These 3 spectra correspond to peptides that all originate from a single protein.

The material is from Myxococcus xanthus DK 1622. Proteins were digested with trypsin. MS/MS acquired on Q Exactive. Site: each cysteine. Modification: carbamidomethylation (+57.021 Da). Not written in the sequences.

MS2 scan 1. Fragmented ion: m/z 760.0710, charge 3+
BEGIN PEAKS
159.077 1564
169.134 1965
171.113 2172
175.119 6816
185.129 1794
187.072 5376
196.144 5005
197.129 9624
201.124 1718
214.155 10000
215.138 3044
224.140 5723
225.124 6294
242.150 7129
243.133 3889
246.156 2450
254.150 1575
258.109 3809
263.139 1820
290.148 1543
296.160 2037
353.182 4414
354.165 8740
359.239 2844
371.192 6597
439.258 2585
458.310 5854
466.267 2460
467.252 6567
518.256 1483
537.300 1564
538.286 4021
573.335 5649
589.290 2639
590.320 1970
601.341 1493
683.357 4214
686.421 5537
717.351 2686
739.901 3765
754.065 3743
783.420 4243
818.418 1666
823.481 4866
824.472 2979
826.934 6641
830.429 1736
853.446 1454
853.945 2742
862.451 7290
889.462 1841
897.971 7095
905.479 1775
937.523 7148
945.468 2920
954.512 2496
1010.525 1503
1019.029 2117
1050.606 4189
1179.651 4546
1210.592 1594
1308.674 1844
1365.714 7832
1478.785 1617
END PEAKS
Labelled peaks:
ion	m/z
a2	214.155
b3-NH3	354.165
y12	1365.714
y16++	862.451
y8	937.523
b2	242.150
y17++	897.971
y1	175.119
y15++	826.934
b3	371.192
b4-NH3	467.252
b2-NH3	225.124
y4	458.310
b2-H2O	224.140
y5	573.335
y6	686.421
int GE	187.072
y7	823.481
y10	1179.651
b3-H2O	353.182
y14++	783.420
y12++	683.357
y9	1050.606
b5-NH3	538.286
int LE	243.133
y13++	739.901
prec-H2O+++	754.065
int LE-CO	215.138
y3	359.239
y16-NH3++	853.945
y18++	954.512
b4-H2O	466.267
y2	246.156
int LG	171.113
y19++	1019.029
y10++	590.320
y11	1308.674
y17-NH3++	889.462
int LA	185.129
int SL	201.124
y15-NH3++	818.418
y13	1478.785
b12-H2O	1210.592
int AS	159.077
b5-H2O	537.300
y19-NH3++	1010.525
b16++	853.446
Top candidate: QLELAASSLGEELNHLDVLAR - confident

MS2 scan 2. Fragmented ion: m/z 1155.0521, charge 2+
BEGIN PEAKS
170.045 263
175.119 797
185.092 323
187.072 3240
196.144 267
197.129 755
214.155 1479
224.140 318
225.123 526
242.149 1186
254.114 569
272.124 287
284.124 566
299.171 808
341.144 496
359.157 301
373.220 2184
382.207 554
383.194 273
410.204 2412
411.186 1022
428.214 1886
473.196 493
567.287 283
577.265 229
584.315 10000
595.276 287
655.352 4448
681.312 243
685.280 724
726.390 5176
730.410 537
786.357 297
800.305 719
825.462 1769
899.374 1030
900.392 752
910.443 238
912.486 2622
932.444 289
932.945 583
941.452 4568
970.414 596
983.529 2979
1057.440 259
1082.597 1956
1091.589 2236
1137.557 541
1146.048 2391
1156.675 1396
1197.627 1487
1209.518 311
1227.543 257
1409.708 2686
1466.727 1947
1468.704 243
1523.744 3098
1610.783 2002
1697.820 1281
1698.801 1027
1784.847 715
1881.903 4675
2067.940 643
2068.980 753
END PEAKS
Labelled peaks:
ion	m/z
y5	584.315
y7	726.390
y20	1881.903
y20++	941.452
y6	655.352
int GE	187.072
y16	1523.744
y10	983.529
y14	1409.708
y9	912.486
b4-H2O	410.204
prec-H2O++	1146.048
y3	373.220
y17	1610.783
y11	1082.597
y15	1466.727
b4	428.214
y8	825.462
y12	1197.627
a2	214.155
y18	1697.820
b2	242.149
b4-NH3	411.186
b3	299.171
y1	175.119
y19	1784.847
y22	2067.940
y20-NH3++	932.945
int PSS-H2O	254.114
int GEP	284.124
b2-NH3	225.123
int PSSSGG	473.196
int PS	185.092
b2-H2O	224.140
b13-H2O	1209.518
int PSSS	359.157
b8	786.357
y20-H2O++	932.444
b6-NH3	595.276
int PSS	272.124
y5-NH3	567.287
b7-H2O	681.312
Top candidate: QLGEPSSSGGPDDVASVAAPNPTR - confident

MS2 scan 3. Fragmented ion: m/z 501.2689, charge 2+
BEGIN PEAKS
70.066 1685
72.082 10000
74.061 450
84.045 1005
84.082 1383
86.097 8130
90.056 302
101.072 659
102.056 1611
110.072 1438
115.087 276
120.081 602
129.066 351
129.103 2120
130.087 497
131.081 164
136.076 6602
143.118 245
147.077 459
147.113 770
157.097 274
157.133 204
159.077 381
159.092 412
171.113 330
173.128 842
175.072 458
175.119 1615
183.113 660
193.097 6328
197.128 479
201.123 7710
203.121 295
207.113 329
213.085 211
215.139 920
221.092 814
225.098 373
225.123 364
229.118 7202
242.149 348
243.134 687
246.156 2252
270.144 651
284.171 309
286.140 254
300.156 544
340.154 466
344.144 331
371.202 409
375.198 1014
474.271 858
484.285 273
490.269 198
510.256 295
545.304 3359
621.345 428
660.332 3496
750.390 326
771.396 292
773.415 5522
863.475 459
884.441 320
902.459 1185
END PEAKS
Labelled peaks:
ion	m/z
immonium V	72.082
immonium L/I	86.097
a2	201.123
b2	229.118
y7	773.415
y6	660.332
y5	545.304
y2	246.156
y1	175.119
immonium E	102.056
y8	902.459
y3	375.198
immonium E-H2O	84.045
int EL-CO	215.139
y4	474.271
int EL	243.134
int LDA	300.156
int EL-H2O	225.123
int AV	171.113
y8-H2O	884.441
b5-H2O	510.256
int DAV	286.140
int AV-CO	143.118
Top candidate: VELDAVEAR - confident
Probable co-eluting peptide: GYSSLELEHLSHK (3+, m/z 500.59): y1 147.113, b2 221.092, y2 284.171, y3 371.202, y4 484.285, y5 621.345, y6 750.390, y7 863.475

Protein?
Uncharacterized protein (MXAN_0193, Q1DFU8).

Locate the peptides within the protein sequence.
VELDAVEAR (169-177), QLELAASSLGEELNHLDVLAR (274-294), QLGEPSSSGGPDDVASVAAPNPTR (341-364).

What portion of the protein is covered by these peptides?
covered=54; length=367 residues; coverage=15%